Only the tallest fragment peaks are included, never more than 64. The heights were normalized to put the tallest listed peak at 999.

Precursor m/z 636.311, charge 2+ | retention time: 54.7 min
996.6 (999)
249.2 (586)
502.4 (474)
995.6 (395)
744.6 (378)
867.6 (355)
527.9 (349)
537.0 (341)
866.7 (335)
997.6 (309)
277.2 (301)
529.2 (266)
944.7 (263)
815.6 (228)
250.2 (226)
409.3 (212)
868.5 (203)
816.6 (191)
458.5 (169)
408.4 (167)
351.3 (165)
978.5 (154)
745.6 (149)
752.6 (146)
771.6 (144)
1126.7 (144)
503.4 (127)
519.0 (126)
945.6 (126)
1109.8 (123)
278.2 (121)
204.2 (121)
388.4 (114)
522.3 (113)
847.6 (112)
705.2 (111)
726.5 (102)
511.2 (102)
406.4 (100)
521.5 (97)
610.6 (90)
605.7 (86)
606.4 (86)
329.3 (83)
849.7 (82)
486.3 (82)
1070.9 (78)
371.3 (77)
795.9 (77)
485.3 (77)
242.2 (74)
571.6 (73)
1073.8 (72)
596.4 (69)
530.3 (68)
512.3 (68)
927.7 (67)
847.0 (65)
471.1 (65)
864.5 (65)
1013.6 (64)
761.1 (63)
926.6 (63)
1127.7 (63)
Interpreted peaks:
204.2 y2
351.3 y3
408.4 y4
521.5 y5
866.7 y8
995.6 y9
277.2 b2
406.4 b3
864.5 b7
978.5 y9-NH3
388.4 b3-H2O
249.2 a2
ID: YLEDETLGFGK - 0.99
Molecular formula: C58H86N12O20; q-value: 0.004

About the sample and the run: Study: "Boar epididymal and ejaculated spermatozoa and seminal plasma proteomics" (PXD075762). Species of origin: Sus scrofa domesticus. SDS protein extraction, SDS-PAGE (4-20%) cut into 20 bands, in-gel digestion, C18 zip-tip cleanup; nanoLC (PepMap C18 50 cm, 90 min gradient) on LTQ Orbitrap Velos, positive DDA top-20 CID. Proteolysis was carried out with trypsin. These are CID spectra acquired on LTQ Orbitrap Velos. Fragment tolerance: 0.5 m/z.